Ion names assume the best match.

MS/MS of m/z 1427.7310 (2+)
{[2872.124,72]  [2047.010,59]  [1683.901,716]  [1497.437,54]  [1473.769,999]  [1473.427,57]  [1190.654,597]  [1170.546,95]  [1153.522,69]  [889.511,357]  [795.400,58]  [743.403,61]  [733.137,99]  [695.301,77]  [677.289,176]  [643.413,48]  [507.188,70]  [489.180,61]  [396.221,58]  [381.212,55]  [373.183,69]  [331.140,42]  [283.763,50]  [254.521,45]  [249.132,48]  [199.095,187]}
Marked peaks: y(3) = 381.212 | PLNA internal = 396.221 | b(4)-H2O = 507.188 | b(6)-H2O = 677.289 | b(6) = 695.301 | y(8) = 889.511 | b(10)-NH3 = 1153.522 | b(10) = 1170.546 | y(11) = 1190.654 | y(14) = 1473.769 | y(16) = 1683.901
Candidate peptides:
  EMYTLGITNFPIPGEPGFPLNAIYAK at M+1: 0.60
Observed mass: 2853.447 Da (M+1 peak)

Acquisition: The sample is from Homo sapiens. Sample conditions: strain: HCA2-hTert; material: primary fibroblasts; genotype: wild type; treatment: heavy SILAC labeling (13C6 Arg, 13C6 Lys); time: 4 days of labeling; medium: SILAC MEM with 15% dialyzed FBS; setting: confluent quiescent culture; fraction: 8. The enzyme used for digestion was trypsin. The method of fragmentation was HCD.